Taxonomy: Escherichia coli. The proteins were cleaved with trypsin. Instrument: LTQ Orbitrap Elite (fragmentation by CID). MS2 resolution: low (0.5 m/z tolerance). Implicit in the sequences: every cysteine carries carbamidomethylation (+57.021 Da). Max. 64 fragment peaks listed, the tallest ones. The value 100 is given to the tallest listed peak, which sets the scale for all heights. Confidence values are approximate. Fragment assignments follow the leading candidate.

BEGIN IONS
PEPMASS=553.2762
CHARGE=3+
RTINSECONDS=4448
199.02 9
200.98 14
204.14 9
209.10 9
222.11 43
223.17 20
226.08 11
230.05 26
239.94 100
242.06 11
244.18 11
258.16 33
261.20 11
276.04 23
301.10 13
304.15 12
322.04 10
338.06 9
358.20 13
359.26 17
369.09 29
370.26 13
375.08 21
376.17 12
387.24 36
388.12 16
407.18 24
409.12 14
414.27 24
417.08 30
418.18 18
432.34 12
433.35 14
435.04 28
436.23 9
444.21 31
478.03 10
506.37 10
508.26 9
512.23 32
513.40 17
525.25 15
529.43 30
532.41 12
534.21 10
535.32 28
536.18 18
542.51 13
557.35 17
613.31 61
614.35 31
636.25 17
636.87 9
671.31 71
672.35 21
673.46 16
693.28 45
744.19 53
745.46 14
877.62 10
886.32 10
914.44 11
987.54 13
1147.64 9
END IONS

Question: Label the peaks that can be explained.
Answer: 239.94 -> b2, 671.31 -> b6, 613.31 -> y5, 744.19 -> y6, 222.11 -> b2-H2O, 387.24 -> b3, 512.23 -> y4, 444.21 -> b4, 614.35 -> y5 iso1, 369.09 -> b3-H2O, 276.04 -> y2, 375.08 -> y3, 672.35 -> b6 iso1, 636.25 -> y11 2+, 557.35 -> b5, 359.26 -> a3, 987.54 -> y8, 358.20 -> y3-NH3, 914.44 -> b8

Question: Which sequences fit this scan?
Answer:
  [Gln->pyro-Glu]-QKFGINENMTHVEK: 99%

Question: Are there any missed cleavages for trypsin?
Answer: Uncut after K2; total 1.